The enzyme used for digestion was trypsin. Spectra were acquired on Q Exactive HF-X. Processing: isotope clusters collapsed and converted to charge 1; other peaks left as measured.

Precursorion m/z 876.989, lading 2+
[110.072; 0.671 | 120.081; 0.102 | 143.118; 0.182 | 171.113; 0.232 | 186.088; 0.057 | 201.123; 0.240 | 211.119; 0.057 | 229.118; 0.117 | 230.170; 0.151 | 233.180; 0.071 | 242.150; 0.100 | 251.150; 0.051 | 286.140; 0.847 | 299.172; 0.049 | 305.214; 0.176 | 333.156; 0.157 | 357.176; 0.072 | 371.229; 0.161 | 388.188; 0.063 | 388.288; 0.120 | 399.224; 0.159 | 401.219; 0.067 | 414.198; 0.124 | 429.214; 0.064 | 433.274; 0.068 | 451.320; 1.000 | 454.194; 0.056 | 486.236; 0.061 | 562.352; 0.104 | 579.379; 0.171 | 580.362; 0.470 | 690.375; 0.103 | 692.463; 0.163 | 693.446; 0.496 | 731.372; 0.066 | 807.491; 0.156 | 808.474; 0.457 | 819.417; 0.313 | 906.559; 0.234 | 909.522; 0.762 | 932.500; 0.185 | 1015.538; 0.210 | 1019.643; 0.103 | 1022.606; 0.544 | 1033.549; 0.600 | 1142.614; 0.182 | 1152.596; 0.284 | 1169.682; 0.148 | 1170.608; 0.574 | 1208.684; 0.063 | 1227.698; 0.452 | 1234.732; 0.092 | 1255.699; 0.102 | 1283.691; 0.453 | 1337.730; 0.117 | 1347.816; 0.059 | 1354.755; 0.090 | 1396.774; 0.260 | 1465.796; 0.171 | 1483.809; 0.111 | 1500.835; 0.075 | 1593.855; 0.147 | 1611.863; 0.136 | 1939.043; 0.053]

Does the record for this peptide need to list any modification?
Yes, the following: a TMTpro tag on K13.

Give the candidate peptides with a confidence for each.
GLDIQGFLTDLEK(tmtpro) (99%)

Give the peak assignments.
120.081 imm(F), 143.118 a2, 171.113 b2, 186.088 internal QG, 201.123 internal LD-CO, 229.118 internal LD, 242.150 internal IQ, 286.140 b3, 299.172 internal IQG, 305.214 intact tag, 333.156 internal QGF, 357.176 internal DIQ, 371.229 a4, 399.224 b4, 414.198 internal DIQG, 451.320 y1, 562.352 y2-H2O, 580.362 y2, 693.446 y3, 731.372 b7, 808.474 y4, 909.522 y5, 1022.606 y6, 1169.682 y7, 1208.684 y8-H2O, 1337.730 y9-NH3, 1354.755 y9

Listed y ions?
y1, y2, y3, y4, y5, y6, y7 and y9.

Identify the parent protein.
Aspartate aminotransferase (GOT1, A0A9F2N4W2), residues 170 to 182.